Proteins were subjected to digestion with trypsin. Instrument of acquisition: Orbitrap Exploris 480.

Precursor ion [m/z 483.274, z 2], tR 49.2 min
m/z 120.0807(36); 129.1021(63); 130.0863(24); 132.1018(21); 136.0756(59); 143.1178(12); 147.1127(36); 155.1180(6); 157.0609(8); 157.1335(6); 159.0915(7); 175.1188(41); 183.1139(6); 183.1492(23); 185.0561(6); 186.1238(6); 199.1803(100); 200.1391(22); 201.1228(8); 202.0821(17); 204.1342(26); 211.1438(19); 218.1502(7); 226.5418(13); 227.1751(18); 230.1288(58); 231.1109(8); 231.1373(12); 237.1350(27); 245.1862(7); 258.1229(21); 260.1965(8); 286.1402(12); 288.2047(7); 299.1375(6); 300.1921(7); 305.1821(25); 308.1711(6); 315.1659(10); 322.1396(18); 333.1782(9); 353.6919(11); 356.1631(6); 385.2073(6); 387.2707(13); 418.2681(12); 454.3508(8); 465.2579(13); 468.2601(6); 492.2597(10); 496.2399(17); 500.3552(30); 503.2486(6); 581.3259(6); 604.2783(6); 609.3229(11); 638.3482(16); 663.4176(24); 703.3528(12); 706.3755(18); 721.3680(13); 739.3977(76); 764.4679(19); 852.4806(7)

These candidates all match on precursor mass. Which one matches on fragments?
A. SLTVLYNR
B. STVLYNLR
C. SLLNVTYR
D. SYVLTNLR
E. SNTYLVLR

E
A count of matched b and y ions gives 2 for A, 2 for B, 2 for C, 2 for D and 7 for E.

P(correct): 0.99
Annotation: 136.0756 is Y immonium, 175.1188 is y1, 185.0561 is b2-NH3, 202.0821 is b2, 288.2047 is y2, 387.2707 is y3, 500.3552 is y4, 663.4176 is y5, 764.4679 is y6